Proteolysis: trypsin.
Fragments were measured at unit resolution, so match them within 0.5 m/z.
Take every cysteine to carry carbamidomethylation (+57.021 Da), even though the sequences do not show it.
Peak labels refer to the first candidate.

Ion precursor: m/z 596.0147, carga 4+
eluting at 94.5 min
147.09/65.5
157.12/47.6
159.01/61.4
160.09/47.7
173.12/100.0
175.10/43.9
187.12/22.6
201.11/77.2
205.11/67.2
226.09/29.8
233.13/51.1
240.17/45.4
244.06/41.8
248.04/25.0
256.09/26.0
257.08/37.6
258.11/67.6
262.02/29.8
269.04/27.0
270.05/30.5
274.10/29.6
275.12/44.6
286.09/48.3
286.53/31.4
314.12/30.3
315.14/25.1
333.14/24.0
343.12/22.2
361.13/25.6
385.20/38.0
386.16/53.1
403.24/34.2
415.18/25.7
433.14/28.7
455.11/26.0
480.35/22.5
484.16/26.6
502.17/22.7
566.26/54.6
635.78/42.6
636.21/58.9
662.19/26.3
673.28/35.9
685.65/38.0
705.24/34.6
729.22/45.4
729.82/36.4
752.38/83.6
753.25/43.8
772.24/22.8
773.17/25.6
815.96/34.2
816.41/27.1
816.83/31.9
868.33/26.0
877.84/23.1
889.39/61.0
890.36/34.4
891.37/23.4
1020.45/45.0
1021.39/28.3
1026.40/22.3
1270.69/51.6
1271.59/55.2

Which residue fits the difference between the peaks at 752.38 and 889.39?
It works out to 137.01, which fits histidine (H) (residue mass 137.06).

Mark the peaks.
y1 +K = 147.09, y2 +Q = 275.12, y3 +Q = 403.24, y4 +Y = 566.26, y5 +W = 752.38, y6 +H = 889.39, y7 +M = 1020.45, y9 +SY = 1270.69, y9++ = 635.78, y10++ +V = 685.65, y11++ +S = 729.22, y12++ +S = 772.24, y13++ +S = 815.96, b2 +VT = 201.11, b4 +MT = 433.14, y3-H2O = 385.20, b3-H2O = 314.12, b4-H2O = 415.18, b6-H2O = 662.19, a2 = 173.12, W immonium = 159.01, y5 M+1 = 753.25, y6 M+1 = 890.36, y7 M+1 = 1021.39

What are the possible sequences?
VTMTCSASSSVSYMHWYQQK
Confidence: 99%